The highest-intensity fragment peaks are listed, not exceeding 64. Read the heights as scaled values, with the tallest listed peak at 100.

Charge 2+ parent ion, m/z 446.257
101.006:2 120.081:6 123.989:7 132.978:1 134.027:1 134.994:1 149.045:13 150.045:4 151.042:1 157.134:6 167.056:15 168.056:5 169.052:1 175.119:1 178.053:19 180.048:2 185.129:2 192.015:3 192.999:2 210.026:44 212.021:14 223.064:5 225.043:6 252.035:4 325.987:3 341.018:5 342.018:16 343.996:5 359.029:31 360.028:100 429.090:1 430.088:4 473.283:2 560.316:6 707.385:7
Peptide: ALFSALNR, 90%
Modified residues: none; Monoisotopic mass: 890.4974 Da; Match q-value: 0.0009; Observed mass: 890.499 Da
What each peak is: 707.385 (y6), 120.081 (imm(F)), 157.134 (a2), 560.316 (y5), 185.129 (b2), 473.283 (y4), 175.119 (y1)

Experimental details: Digestion protease: trypsin. MS instrument: Orbitrap Fusion. The peak lists were processed by MaxQuant, which moves fragments of known charge to their 1+ m/z.